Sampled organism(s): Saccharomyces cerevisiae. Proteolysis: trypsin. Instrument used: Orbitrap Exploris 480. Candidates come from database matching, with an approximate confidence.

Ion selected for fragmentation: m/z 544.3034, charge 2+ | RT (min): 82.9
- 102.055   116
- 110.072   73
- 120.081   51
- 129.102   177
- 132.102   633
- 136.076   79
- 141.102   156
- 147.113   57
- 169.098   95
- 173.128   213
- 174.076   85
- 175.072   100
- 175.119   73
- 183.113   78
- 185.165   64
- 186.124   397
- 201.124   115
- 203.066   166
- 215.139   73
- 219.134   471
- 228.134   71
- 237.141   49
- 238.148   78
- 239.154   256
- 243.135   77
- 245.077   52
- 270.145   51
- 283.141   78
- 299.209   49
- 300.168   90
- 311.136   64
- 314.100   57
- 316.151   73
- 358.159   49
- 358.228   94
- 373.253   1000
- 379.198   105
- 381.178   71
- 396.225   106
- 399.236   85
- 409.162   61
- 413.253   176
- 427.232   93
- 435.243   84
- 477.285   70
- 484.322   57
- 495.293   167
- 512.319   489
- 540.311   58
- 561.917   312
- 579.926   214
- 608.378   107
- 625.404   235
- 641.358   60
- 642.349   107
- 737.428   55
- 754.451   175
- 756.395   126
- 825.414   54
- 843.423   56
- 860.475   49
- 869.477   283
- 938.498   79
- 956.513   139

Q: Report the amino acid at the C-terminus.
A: Leucine or isoleucine, written L/I.

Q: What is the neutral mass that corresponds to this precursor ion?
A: The expression (m/z − 1.00728) × 2 evaluates to 1086.592 Da.

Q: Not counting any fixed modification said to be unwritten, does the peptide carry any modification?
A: Yes, it bears carbamidomethylation on K3.

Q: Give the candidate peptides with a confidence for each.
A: {"LNK(cam)VLEDSI": "90%"}

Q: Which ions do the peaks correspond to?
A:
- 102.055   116 imm. E
- 110.072   73 ?
- 120.081   51 ?
- 129.102   177 ?
- 132.102   633 y1
- 136.076   79 ?
- 141.102   156 ?
- 147.113   57 ?
- 169.098   95 ?
- 173.128   213 ?
- 174.076   85 ?
- 175.072   100 ?
- 175.119   73 ?
- 183.113   78 ?
- 185.165   64 ?
- 186.124   397 ?
- 201.124   115 y2-H2O
- 203.066   166 ?
- 215.139   73 ?
- 219.134   471 y2
- 228.134   71 b2
- 237.141   49 ?
- 238.148   78 ?
- 239.154   256 ?
- 243.135   77 ?
- 245.077   52 ?
- 270.145   51 ?
- 283.141   78 ?
- 299.209   49 ?
- 300.168   90 ?
- 311.136   64 ?
- 314.100   57 ?
- 316.151   73 y3-H2O
- 358.159   49 internal LED
- 358.228   94 ?
- 373.253   1000 ?
- 379.198   105 ?
- 381.178   71 ?
- 396.225   106 b3-NH3
- 399.236   85 internal NK(cam)V
- 409.162   61 ?
- 413.253   176 b3
- 427.232   93 ?
- 435.243   84 b7^2
- 477.285   70 ?
- 484.322   57 ?
- 495.293   167 b4-NH3
- 512.319   489 b4
- 540.311   58 ?
- 561.917   312 ?
- 579.926   214 ?
- 608.378   107 b5-NH3
- 625.404   235 b5
- 641.358   60 ?
- 642.349   107 ?
- 737.428   55 b6-NH3
- 754.451   175 b6
- 756.395   126 ?
- 825.414   54 ?
- 843.423   56 ?
- 860.475   49 y7
- 869.477   283 b7
- 938.498   79 b8-H2O
- 956.513   139 b8

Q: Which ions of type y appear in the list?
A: y1, y2 and y7.